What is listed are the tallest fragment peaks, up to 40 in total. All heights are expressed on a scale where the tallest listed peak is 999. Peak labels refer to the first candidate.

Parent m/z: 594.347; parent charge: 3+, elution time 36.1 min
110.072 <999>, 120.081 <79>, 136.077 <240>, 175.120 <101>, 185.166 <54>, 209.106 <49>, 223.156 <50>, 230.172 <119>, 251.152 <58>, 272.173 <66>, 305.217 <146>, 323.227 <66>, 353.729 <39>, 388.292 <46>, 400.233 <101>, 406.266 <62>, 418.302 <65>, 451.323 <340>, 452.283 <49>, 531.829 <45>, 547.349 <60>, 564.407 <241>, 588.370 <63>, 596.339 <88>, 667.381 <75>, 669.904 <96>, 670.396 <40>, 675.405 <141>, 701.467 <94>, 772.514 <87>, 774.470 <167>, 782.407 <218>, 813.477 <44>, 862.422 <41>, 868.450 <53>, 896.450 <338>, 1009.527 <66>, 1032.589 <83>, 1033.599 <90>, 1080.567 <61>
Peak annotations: 451.323 [y1 +K[+304.2071]] | 564.407 [y2 +L] | 701.467 [y3 +H] | 772.514 [y4 +A] | 452.283 [b1 +[+304.2071]-F] | 596.339 [b3 +GS] | 667.381 [b4 +A] | 782.407 [b5 +D] | 896.450 [b6 +N] | 1009.527 [b7 +I] | 1080.567 [b8 +A] | 868.450 [a6] | 209.106 [int(AH)] | 223.156 [int(HL-CO)] | 251.152 [int(HL)] | 110.072 [imm. H] | 120.081 [imm. F] | 305.217 [cleaved tag]
Suggested sequence: [+304.2071]-FGSADNIAHLK[+304.2071] - almost certain, 99%
Modifications: a TMTpro tag on the N-terminus and a TMTpro tag on K11; Observed mass: 1780.019 Da

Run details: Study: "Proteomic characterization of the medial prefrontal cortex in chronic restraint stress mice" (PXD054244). Species of origin: Mus musculus. Conditions of this sample: material: medial prefrontal cortex. Cleavage enzyme: trypsin. Mass spectrometer used: Orbitrap Fusion Lumos.